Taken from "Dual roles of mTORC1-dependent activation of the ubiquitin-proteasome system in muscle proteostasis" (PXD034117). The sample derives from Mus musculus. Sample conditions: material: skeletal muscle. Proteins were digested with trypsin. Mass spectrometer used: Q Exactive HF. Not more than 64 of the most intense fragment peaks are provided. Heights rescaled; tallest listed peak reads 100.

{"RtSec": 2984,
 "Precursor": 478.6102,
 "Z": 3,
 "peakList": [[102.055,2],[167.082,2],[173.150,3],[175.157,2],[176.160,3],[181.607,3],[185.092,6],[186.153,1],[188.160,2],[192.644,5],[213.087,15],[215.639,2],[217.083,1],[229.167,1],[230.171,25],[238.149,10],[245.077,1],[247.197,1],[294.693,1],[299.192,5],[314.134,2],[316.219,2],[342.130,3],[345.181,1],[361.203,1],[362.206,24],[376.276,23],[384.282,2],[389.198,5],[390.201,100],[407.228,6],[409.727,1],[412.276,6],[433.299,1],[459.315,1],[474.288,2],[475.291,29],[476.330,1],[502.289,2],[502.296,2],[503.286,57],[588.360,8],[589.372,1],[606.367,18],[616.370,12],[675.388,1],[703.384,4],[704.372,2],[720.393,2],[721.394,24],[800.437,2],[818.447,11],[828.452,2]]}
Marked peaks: y1 (376.276), y3 (606.367), y4 (721.394), y4(2+) (361.203), y5 (818.447), y5(2+) (409.727), b1 (390.201), b2 (503.286), b3 (616.370), b5 (828.452), y2-H2O (459.315), y3-H2O (588.360), y4-H2O (703.384), y4-NH3 (704.372), y5-H2O (800.437), a1 (362.206), a2 (475.291), int PN(+0.98)-CO (185.092), int PN(+0.98) (213.087), int N(+0.98)E-CO (217.083), int N(+0.98)E (245.077), int PN(+0.98)E (342.130), immonium E (102.055), whole tag (230.171)
Proposed sequence: (+229.16)-C(+57.02)IIPN(+0.98)ETK(+229.16)
How sure: about even
Alternatives: (+229.16)-C(+57.02)LIPN(+0.98)ETK(+229.16) (about even)
The sequence fits with Ile and with Leu.
Measured neutral mass: 1432.809 Da